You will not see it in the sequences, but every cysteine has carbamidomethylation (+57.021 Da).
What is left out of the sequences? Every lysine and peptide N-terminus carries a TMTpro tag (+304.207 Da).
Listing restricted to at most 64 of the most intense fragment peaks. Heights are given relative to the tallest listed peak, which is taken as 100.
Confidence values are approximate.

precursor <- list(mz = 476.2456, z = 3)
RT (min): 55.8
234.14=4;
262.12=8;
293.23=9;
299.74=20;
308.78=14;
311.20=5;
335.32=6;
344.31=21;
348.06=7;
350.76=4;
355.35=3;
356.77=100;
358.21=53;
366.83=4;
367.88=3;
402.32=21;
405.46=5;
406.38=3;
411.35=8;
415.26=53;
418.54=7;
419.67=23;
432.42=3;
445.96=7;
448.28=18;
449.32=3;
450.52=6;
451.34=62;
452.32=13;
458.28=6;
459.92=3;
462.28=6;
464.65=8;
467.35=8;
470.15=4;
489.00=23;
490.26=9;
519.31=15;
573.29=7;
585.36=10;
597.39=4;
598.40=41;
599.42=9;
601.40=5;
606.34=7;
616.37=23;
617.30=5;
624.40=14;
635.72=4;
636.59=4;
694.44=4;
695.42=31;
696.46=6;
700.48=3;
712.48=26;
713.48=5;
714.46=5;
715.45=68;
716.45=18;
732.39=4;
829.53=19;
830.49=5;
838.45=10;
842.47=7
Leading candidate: FGN(deam)AFHLCR 0.98
PTMs: deamidation on N3 | Theoretical neutral mass: 1425.7148 Da | Error: +0.1 ppm | Explained intensity: 16% | Cleavages seen: 6 of 8 | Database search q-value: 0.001 | Protein: Pre-mRNA-processing-splicing factor 8 (PRPF8, Q6P2Q9) | Protein's organism: Homo sapiens | Precursor neutral mass: 1425.715 Da | Residues the ladder does not order: F1-G2, C8-R9
Matched peaks:
- 335.32: y2+
- 448.28: y3+
- 585.36: y4+
- 293.23: y4++
- 732.39: y5+
- 366.83: y5++
- 402.32: y6++
- 459.92: y7++
- 624.40: b3+
- 695.42: b4+
- 842.47: b5+
- 490.26: b6++
- 606.34: b3-H2O+
- 449.32: y3+ 13C
- 696.46: b4+ 13C

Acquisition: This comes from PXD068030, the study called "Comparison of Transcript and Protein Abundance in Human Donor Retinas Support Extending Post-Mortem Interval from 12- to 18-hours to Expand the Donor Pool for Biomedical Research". Sample organism: Homo sapiens. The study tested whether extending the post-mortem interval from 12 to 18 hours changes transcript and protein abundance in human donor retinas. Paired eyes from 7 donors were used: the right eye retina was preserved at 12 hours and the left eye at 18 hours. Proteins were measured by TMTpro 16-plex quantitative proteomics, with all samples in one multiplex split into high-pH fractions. Sample conditions: material: retina (macular punch inferior to fovea); mixed in multiplex: post-mortem interval 12 h and 18 h, 7 donors; fraction: high pH fraction 29% acetonitrile. Digestion protease: trypsin. Instrument = Orbitrap Eclipse; fragmentation = CID. Fragment masses are of low resolution, good to about 0.5 m/z.